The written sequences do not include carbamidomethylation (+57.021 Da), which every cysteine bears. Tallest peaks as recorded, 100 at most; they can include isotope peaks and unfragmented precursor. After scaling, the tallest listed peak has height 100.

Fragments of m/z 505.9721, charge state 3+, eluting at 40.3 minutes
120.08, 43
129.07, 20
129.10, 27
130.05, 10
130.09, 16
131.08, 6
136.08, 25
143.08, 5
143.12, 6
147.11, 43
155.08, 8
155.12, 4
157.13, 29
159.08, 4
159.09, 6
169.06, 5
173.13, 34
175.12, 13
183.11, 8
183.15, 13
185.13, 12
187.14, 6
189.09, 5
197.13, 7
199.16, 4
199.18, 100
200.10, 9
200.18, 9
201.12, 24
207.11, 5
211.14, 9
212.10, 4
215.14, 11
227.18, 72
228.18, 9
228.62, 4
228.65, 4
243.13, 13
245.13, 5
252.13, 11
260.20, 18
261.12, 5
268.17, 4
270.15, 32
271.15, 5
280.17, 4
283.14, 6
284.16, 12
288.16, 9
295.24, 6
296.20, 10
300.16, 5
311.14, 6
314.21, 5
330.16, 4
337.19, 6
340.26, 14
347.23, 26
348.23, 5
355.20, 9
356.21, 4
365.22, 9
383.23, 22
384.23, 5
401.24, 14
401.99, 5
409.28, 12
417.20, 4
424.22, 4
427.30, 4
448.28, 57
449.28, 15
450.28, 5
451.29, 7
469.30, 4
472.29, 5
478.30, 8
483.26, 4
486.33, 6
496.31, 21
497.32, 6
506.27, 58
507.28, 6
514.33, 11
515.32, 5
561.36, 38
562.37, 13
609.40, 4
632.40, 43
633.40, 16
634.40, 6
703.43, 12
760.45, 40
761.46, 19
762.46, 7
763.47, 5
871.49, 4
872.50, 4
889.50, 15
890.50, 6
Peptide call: ILLSSLEGAAITSIK
How sure: 0.99
Modified residues: none
Calculated mass: 1514.8920 Da
Explained intensity: 71%
Backbone bonds with an ion: 13 of 14
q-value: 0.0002
Measured neutral mass: 1514.894 Da
Order taken from the database: none
Marked peaks: 147.11 [y1+] | 260.20 [y2+] | 347.23 [y3+] | 448.28 [y4+] | 561.36 [y5+] | 632.40 [y6+] | 703.43 [y7+] | 760.45 [y8+] | 889.50 [y9+] | 227.18 [b2+] | 340.26 [b3+] | 427.30 [b4+] | 514.33 [b5+] | 129.10 [y1-H2O+] | 130.09 [y1-NH3+] | 871.49 [y9-H2O+] | 409.28 [b4-H2O+] | 496.31 [b5-H2O+] | 609.40 [b6-H2O+] | 199.18 [a2+] | 486.33 [a5+] | 129.07 [internal-GA] | 143.08 [internal-AA] | 157.13 [internal-AI-CO] | 173.13 [internal-LS-CO] | 183.11 [internal-LS-H2O] | 185.13 [internal-AI] | 187.14 [internal-IT-CO] | 189.09 [internal-TS] | 197.13 [internal-IT-H2O] | 200.10 [internal-GAA] | 201.12 [internal-LS] | 215.14 [internal-IT] | 243.13 [internal-LE] | 270.15 [internal-LSS-H2O] | 288.16 [internal-LSS] | 296.20 [internal-LLS-H2O] | 300.16 [internal-LEG] | 314.21 [internal-LLS] | 330.16 [internal-SLE] | 401.24 [internal-LLSS] | 417.20 [internal-SSLE] | 200.18 [a2+ iso1] | 228.18 [b2+ iso1] | 271.15 [internal-LSS-H2O iso1] | 348.23 [y3+ iso1] | 449.28 [y4+ iso1] | 450.28 [y4+ iso2] | 497.32 [b5-H2O+ iso1] | 562.37 [y5+ iso1] | 633.40 [y6+ iso1] | 634.40 [y6+ iso2] | 761.46 [y8+ iso1] | 762.46 [y8+ iso2] | 763.47 [y8+ iso3] | 872.50 [y9-H2O+ iso1] | 890.50 [y9+ iso1]

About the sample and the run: Proteins were subjected to digestion with trypsin. Instrument: Q Exactive HF, HCD.